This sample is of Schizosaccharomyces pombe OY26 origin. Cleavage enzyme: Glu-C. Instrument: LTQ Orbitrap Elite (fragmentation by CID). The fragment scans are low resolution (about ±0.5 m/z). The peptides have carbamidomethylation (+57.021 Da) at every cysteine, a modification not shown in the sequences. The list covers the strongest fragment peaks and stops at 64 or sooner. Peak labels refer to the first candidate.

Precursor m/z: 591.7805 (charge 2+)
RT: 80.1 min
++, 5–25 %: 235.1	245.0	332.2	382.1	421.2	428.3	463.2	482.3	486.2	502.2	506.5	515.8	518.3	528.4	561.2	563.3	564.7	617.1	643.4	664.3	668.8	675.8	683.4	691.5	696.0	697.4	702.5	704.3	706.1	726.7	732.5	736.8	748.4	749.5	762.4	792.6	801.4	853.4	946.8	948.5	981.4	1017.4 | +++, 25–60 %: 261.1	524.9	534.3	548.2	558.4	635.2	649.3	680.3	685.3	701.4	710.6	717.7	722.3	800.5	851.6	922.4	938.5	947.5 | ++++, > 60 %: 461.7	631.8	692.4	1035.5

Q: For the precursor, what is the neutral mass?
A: Computed: 1181.546 Da. Method: (m/z − 1.00728) × 2.

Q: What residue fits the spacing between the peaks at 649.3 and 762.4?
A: Peak-to-peak difference 113.1; matches leucine or isoleucine (L/I), residue mass 113.1.

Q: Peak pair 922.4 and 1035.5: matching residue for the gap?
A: The peaks are 113.1 apart, matching leucine or isoleucine (L/I) with residue mass 113.1.

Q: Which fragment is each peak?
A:
mz,ion
261.1,y2
332.2,y3
548.2,y5
649.3,y6
762.4,y7
421.2,b3
534.3,b4
635.2,b5
722.3,b6
922.4,b8
1035.5,b9
704.3,b6-18
1017.4,b9-18

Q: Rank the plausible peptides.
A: YEQITSEALE (almost certain)

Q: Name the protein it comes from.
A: Large ribosomal subunit protein uL16A (rpl1001, Q09127), residues 57 to 66 (shared; other genes: 1).